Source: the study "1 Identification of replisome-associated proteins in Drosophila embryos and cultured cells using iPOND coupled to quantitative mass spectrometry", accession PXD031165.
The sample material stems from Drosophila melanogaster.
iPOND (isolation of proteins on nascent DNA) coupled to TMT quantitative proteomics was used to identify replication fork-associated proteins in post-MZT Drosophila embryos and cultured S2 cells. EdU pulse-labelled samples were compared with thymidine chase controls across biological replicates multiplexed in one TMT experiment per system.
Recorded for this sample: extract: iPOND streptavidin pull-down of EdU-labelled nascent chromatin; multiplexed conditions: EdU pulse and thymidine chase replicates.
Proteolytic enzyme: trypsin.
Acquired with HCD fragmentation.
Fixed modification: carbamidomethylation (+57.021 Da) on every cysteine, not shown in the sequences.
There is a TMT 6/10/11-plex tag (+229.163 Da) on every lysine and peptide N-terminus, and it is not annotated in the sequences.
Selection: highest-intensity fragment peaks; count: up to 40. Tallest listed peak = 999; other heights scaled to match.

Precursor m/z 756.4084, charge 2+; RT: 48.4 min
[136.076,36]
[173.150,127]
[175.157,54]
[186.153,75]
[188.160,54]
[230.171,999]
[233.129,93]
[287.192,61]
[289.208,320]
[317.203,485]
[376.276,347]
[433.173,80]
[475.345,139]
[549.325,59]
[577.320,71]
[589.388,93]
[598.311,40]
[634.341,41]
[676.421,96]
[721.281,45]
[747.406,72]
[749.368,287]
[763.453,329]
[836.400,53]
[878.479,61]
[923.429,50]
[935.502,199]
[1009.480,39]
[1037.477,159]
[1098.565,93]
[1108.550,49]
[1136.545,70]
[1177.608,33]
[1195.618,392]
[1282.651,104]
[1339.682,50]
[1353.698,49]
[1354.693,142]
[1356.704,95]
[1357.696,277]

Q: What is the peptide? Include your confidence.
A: SPYGDSSNVK - 0.99

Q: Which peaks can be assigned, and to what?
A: 136.08 = Imm-Y; 230.17 = tag ion; 289.21 = a1; 317.20 = b1; 376.28 = y1; 433.17 = PYGD internal; 475.35 = y2; 549.33 = a3; 577.32 = b3; 589.39 = y3; 598.31 = y9++; 634.34 = b4; 676.42 = y4; 747.41 = p-H2O++; 749.37 = b5; 763.45 = y5; 836.40 = b6; 878.48 = y6; 923.43 = b7; 935.50 = y7; 1009.48 = a8; 1037.48 = b8; 1098.57 = y8; 1108.55 = a9; 1136.55 = b9; 1177.61 = y9-H2O; 1195.62 = y9